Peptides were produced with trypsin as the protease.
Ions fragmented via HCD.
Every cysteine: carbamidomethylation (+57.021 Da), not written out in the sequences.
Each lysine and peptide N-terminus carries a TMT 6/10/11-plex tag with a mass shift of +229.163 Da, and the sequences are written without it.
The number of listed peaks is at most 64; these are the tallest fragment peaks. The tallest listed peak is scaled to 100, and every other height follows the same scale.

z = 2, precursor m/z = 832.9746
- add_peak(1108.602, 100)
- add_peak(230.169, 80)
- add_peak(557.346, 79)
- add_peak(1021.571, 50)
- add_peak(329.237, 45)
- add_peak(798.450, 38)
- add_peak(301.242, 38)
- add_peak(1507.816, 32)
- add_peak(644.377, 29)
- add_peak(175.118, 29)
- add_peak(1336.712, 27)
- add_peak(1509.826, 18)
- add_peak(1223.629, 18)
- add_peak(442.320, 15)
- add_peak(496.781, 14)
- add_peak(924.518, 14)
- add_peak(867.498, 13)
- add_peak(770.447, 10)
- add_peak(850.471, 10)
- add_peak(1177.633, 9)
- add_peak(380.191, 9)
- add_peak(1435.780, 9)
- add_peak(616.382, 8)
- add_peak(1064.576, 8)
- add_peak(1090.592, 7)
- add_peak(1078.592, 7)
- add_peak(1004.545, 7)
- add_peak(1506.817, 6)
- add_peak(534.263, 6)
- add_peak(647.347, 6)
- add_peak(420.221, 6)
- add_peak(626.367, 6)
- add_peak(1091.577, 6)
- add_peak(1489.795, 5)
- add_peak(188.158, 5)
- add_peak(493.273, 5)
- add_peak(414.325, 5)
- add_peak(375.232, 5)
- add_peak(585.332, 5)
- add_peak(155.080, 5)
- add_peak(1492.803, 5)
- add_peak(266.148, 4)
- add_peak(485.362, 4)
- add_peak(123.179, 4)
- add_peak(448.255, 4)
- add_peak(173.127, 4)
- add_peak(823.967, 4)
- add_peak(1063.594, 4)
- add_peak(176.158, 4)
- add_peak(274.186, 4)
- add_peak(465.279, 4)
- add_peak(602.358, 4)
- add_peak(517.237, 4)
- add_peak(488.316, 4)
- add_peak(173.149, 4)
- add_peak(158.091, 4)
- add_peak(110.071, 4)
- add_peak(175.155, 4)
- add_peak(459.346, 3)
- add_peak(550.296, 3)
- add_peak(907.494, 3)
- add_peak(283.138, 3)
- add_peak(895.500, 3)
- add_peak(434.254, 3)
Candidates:
- VLDSPGPPANITVR - confident
Modifications: only the fixed ones
Chemical formula: C71[13C]4H126N19[15N]O22
Calculated mass: 1663.9460 Da
Precursor mass error: -6.8 ppm
Backbone bonds with an ion: 12 of 13
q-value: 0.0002
Neutral mass: 1663.935 Da
Residues whose order the peaks leave open: P8-A9
Peak identities:
* 155.080 = internal-PG
* 158.091 = y1-NH3+
* 175.118 = y1+
* 230.169 = whole tag
* 266.148 = internal-PPA
* 274.186 = y2+
* 283.138 = internal-PAN
* 301.242 = a1+
* 329.237 = b1+
* 375.232 = y3+
* 380.191 = internal-PPAN
* 414.325 = a2+
* 420.221 = internal-PGPPA
* 434.254 = y8++
* 442.320 = b2+
* 488.316 = y4+
* 493.273 = internal-PPANI
* 534.263 = internal-PGPPAN
* 557.346 = b3+
* 585.332 = y5-NH3+
* 602.358 = y5+
* 616.382 = a4+
* 626.367 = b4-H2O+
* 644.377 = b4+
* 770.447 = y7+
* 798.450 = b6+
* 823.967 = p-H2O++
* 850.471 = y8-NH3+
* 867.498 = y8+
* 895.500 = b7+
* 907.494 = y9-NH3+
* 924.518 = y9+
* 1004.545 = y10-NH3+
* 1021.571 = y10+
* 1063.594 = b9+
* 1090.592 = y11-H2O+
* 1091.577 = y11-NH3+
* 1108.602 = y11+
* 1177.633 = b10+
* 1223.629 = y12+
* 1336.712 = y13+